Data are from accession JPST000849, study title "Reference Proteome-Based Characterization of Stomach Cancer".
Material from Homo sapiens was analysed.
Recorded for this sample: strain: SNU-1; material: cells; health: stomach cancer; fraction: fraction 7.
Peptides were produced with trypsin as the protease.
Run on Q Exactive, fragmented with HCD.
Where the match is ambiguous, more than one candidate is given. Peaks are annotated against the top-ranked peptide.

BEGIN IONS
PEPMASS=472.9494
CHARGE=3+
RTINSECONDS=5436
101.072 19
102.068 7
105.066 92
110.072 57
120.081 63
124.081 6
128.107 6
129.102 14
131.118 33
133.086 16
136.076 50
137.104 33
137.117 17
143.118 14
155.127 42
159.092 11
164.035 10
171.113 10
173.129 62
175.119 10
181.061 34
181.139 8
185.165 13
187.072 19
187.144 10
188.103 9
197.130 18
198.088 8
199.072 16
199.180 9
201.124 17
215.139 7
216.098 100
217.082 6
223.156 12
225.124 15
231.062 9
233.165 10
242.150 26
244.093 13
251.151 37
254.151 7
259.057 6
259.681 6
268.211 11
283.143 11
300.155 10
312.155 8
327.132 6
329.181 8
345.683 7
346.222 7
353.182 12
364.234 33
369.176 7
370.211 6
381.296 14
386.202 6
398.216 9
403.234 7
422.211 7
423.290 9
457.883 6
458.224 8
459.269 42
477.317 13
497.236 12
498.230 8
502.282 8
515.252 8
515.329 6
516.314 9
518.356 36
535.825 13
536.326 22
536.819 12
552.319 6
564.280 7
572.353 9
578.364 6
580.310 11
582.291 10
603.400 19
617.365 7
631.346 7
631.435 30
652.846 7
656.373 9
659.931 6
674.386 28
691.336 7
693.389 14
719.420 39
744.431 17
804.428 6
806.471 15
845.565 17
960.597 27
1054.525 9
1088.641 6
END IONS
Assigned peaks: b2 = 216.098, imm H = 110.072, y1 = 155.127, y4 = 518.356, internal-LIH = 364.234, y5 = 631.435, y8 = 960.597, y9-17^2+ = 536.326, imm Q = 101.072, y1-18 = 137.117, y7 = 845.565, b2-17 = 199.072, y3 = 381.296, internal-LIHL = 477.317, y9-18^2+ = 535.825, y2 = 268.211, a2 = 188.103, y7^2+ = 423.290, b3 = 329.181, b3-17 = 312.155, internal-LQDT = 458.224, b2-18 = 198.088, y4^2+ = 259.681, y9 = 1088.641, internal-QLQ = 370.211
Putative peptide: SQLQDTLIHLIK(+8.01)
How sure: 0.99
Theoretical neutral mass: 1415.8228 Da | Bonds covered: 9 of 11 | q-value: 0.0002 | Protein's organism: Homo sapiens